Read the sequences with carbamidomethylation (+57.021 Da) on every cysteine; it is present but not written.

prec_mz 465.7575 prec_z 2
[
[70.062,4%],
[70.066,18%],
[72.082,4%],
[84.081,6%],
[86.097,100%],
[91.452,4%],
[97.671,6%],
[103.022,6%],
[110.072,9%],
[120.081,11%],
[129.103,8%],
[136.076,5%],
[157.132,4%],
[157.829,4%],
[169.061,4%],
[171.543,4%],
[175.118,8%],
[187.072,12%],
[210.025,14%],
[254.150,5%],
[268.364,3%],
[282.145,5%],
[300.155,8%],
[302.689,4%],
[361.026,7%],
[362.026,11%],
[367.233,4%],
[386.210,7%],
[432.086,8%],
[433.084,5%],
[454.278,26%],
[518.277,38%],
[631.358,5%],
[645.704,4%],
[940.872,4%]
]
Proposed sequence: EGLLPM(+15.99)VR
Probability: 0.95
Formula: C40H71N11O12S
Mass error: +0.0 ppm
Protein: Uncharacterized protein (LtaPh_2706400, A0A640KK59)
Taxon: Leishmania tarentolae
Precursor neutral mass: 929.500 Da
Ions assigned: y1 (175.118) | y4 (518.277) | y5 (631.358) | b2 (187.072) | b3 (300.155) | y4-CH4SO (454.278) | b2-H2O (169.061) | b3-H2O (282.145) | Imm-P (70.066) | Imm-V (72.082) | Imm-L/I (86.097)

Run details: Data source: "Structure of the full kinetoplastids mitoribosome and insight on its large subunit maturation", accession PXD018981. The study covers Leishmania tarentolae and Trypanosoma cruzi cruzi. Enzyme used for proteolysis: trypsin. What were the spectra measured on? Q Exactive.